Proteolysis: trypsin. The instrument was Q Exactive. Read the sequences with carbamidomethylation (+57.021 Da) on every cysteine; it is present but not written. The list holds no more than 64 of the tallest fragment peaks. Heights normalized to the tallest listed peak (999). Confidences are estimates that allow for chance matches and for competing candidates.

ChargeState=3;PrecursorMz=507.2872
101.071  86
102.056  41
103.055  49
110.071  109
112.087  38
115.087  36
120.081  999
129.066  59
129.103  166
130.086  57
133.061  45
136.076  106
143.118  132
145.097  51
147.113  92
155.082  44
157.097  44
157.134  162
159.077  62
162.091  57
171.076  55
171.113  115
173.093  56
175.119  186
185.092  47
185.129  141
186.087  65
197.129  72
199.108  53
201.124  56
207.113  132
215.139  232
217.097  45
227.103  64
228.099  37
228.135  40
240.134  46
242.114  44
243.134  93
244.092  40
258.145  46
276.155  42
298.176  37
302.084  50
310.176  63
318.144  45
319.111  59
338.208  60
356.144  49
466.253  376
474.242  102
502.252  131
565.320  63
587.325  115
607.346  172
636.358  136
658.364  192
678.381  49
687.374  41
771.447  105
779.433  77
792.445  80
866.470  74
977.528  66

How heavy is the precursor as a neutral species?
1518.840 Da, calculated as (m/z − 1.00728) × 3.

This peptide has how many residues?
Residues: 16.

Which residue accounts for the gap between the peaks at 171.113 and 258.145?
gap=87.032; residue=serine (S); residue mass=87.032

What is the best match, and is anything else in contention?
* LGSTALGQGVAVPHGR, 90%

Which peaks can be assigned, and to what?
immonium Q 101.071; immonium H 110.071; immonium R-NH3 112.087; a2 143.118; b2 171.113; y1 175.119; int. GVA 228.135; b3-H2O 240.134; b3 258.145; y4 466.253; y5 565.320; y6 636.358; y8 792.445; b10-H2O 866.470; y10 977.528